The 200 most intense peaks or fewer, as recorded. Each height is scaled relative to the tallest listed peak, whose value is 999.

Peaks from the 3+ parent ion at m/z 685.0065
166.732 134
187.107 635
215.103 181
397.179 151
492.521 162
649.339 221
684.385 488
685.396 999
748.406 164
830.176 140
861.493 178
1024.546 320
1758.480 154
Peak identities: 649.34 = y5 | 748.41 = y6 | 861.49 = y7 | 1024.55 = y8 | 215.10 = b2 | 397.18 = b7²⁺ | 187.11 = a2
Candidates, best first:
- DVYDDGKHVYLVTELMR (prob. 90%)
PTMs: none; Elemental formula: C91H141N23O29S; Monoisotopic mass: 2051.9986 Da; Precursor mass error: -0.5 ppm; Share of listed intensity explained: 47%; From protein: Ribosomal protein S6 kinase alpha-1 (Rps6ka1, P18653); Residues: 466-482; Organism: Mus musculus; Precursor neutral mass: 2051.998 Da

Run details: The sample was taken from Mus musculus. Digested with trypsin. Which instrument and fragmentation? Orbitrap Exploris 480 and HCD.